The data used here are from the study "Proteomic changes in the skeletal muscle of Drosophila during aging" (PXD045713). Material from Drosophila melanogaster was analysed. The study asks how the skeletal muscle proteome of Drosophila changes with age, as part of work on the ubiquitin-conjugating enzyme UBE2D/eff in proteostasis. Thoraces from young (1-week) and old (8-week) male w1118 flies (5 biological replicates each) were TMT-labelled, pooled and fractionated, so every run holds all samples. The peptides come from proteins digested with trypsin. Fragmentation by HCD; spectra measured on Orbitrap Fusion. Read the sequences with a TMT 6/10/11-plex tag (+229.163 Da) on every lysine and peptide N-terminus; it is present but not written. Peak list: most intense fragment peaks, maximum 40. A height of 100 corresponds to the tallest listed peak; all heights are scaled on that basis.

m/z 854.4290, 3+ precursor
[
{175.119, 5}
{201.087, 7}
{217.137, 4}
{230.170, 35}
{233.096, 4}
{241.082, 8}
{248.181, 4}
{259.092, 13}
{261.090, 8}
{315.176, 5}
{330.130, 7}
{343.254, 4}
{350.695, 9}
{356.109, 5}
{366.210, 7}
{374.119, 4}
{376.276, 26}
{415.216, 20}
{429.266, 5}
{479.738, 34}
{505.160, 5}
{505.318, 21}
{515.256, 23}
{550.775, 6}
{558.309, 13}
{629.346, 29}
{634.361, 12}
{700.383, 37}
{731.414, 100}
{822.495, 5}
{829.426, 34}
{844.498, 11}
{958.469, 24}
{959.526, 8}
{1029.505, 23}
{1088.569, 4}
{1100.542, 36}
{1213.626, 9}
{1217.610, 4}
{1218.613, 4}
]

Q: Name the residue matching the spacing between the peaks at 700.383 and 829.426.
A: With a residue mass of 129.043, glutamate (E) matches the gap of 129.043.

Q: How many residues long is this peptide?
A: Its length is 19 residues.

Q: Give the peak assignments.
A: y1 376.276, y2 505.318, y3 634.361, y4 731.414, y4^2 366.210, y5 844.498, y6 959.526, y7 1088.569, y8 1217.610, b2 429.266, b3 558.309, b4 629.346, b5 700.383, b6 829.426, b7 958.469, b8 1029.505, b9 1100.542, b10 1213.626, int. EA 201.087, int. ME-28 233.096, int. EE-18 241.082, int. EE 259.092, int. ME 261.090, int. AEE 330.130, int. EED-18 356.109, int. EED 374.119, int. MEED 505.160, cleaved tag 230.170, y8+i 1218.613

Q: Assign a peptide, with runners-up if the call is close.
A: AQEAAEEAALMEEDLPEEK (prob. 0.99)

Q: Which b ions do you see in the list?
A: b2, b3, b4, b5, b6, b7, b8, b9 and b10.